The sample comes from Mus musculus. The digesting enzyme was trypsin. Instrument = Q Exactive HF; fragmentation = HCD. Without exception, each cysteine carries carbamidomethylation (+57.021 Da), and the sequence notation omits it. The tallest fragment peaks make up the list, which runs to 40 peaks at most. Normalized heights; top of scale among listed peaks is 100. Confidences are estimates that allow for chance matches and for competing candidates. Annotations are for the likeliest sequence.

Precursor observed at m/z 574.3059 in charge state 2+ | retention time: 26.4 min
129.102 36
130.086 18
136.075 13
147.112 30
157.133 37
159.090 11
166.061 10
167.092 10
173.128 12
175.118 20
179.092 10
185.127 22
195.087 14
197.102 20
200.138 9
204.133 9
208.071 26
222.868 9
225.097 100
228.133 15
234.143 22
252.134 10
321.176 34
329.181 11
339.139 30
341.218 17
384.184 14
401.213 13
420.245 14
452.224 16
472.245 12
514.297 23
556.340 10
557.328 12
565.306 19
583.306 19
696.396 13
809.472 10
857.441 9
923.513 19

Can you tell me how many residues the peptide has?
It contains 10 residues.

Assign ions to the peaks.
y1 = 147.112, y2 = 234.143, y3 = 321.176, y4 = 420.245, y5 = 583.306, y6 = 696.396, y7 = 809.472, y8 = 923.513, b2 = 225.097, b3 = 339.139, b4 = 452.224, b5 = 565.306, y1-H2O = 129.102, y1-NH3 = 130.086, a2 = 197.102, NI-CO internal = 200.138, NI internal = 228.133, NII internal = 341.218, immonium Y = 136.075

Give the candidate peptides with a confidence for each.
  SHNIIYVSSK 0.99

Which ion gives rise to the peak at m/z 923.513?
The peak at m/z 923.513 is assigned to y8, which represents the last 8 residues (NIIYVSSK), charge 1+.

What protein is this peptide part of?
Protein Spindly (Spdl1, Q923A2), residues 589 to 598.

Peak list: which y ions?
y1, y2, y3, y4, y5, y6, y7 and y8.

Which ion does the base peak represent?
m/z 225.097 is b2: the first 2 residues (SH), charge 1+.